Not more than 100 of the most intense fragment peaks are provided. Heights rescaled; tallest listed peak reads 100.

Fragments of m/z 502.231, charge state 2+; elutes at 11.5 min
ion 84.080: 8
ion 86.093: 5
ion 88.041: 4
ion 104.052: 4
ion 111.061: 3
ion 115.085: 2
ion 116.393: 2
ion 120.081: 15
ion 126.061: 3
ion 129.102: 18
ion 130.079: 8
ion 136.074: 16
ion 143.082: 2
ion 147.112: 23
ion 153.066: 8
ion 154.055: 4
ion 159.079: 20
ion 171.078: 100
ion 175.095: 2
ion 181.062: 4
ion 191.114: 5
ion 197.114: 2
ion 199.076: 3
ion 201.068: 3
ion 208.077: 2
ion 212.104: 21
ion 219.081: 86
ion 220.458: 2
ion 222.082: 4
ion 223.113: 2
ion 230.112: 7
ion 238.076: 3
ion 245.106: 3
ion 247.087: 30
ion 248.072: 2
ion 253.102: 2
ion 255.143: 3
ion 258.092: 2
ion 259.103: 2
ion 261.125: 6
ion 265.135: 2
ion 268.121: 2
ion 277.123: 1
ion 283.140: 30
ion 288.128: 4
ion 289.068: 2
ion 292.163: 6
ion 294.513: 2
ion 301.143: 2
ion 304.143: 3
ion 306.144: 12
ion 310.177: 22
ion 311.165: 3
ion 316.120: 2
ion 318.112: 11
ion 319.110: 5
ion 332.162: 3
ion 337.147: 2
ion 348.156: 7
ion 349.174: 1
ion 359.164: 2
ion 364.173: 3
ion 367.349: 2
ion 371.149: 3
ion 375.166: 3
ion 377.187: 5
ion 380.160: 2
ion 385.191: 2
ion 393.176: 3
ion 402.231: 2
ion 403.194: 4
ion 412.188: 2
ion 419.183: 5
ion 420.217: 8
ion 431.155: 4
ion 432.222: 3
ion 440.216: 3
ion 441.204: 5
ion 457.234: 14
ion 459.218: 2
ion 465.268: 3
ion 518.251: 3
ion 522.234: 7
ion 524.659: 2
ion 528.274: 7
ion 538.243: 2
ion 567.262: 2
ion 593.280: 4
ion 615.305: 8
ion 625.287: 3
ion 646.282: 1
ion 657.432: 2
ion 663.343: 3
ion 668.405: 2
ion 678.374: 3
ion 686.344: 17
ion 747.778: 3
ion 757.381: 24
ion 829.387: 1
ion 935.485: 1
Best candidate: DMAASAFYK [very strong, 99%]
Share of listed intensity explained: 46%; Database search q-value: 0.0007; Source protein: Enolase (102655754, A0A7M7LR35); Protein positions: 247-255; Protein's organism: Apis mellifera; Neutral mass: 1002.447 Da; Residues the ladder does not order: D1-M2
Fragment assignments: 147.112 y1; 310.177 y2; 457.234 y3; 528.274 y4; 615.305 y5; 686.344 y6; 757.381 y7; 318.112 b3; 129.102 y1-H2O; 292.163 y2-H2O; 440.216 y3-NH3; 88.041 a1; 219.081 a2; 212.104 int AAS-H2O; 230.112 int AAS; 288.128 int SAF-H2O; 301.143 int AASA; 306.144 int SAF; 84.080 immonium K-NH3; 104.052 immonium M; 120.081 immonium F; 136.074 immonium Y; 319.110 b3 isotope

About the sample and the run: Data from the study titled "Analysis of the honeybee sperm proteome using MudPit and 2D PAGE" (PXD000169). The sample comes from Apis mellifera. Recorded for this sample: material: sperm; time: adult male, 2-3 weeks after emergence; method: MudPIT, strong cation exchange then C18, Agilent QTOF. Digest: trypsin.